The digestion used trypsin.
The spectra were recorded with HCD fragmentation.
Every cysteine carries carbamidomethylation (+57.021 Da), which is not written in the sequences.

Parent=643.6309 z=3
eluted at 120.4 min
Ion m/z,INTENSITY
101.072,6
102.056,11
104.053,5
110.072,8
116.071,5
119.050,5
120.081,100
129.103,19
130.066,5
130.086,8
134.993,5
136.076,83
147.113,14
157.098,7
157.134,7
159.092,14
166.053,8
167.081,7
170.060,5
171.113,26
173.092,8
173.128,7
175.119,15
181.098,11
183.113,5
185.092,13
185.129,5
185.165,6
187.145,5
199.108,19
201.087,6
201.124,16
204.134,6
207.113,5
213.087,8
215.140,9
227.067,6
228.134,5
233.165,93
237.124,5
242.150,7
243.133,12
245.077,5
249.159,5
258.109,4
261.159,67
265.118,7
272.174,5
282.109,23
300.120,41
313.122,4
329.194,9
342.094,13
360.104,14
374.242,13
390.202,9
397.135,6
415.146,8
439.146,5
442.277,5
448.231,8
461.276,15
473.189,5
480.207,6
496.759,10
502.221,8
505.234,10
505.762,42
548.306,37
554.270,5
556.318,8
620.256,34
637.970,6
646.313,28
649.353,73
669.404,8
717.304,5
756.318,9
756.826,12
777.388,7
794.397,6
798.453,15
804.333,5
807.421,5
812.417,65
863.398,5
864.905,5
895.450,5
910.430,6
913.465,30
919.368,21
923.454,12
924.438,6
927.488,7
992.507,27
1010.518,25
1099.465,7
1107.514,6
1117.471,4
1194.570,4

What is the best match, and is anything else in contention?
FLEDDPSDPTYTSSLGGK
Reliability: very high
Other candidates: none close

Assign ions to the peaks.
y1 +K (147.11), y2 +G (204.13), y4 +LG (374.24), y5 +S (461.28), y6 +S (548.31), y7 +T (649.35), y8 +Y (812.42), y9 +T (913.47), y10 +P (1010.52), y10++ (505.76), b2 +FL (261.16), b3 +E (390.20), b4 +D (505.23), b5 +D (620.26), b6 +P (717.30), b8 +SD (919.37), b10 +PT (1117.47), y1-H2O (129.10), y1-NH3 (130.09), y8-H2O (794.40), y9-H2O (895.45), y9-H2O++ (448.23), y10-H2O (992.51), y10-H2O++ (496.76), y11-H2O++ (554.27), y12-H2O (1194.57), y13-H2O++ (646.31), b10-H2O (1099.47), a2 (233.17), internal PS-CO (157.10), internal PS-H2O (167.08), internal LG (171.11), internal SL-CO (173.13), internal PT-H2O (181.10), internal SL-H2O (183.11), internal PS (185.09), internal PT (199.11), internal SL (201.12), internal DP (213.09), internal LE-CO (215.14), internal ED-H2O (227.07), internal LGG (228.13), internal TY-CO (237.12), internal LE (243.13), internal ED (245.08), internal TY (265.12), internal DPS-H2O (282.11), internal DPS (300.12), internal EDD-H2O (342.09), internal EDD (360.10), internal DDPS (415.15), internal LEDD (473.19), immonium E (102.06), immonium F (120.08), immonium Y (136.08)

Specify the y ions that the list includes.
y1, y2, y4, y5, y6, y7, y8, y9 and y10.

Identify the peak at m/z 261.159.
The signal at m/z 261.159 is annotated b2: the first 2 residues (FL), charge 1+.

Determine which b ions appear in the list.
b2, b3, b4, b5, b6, b8 and b10.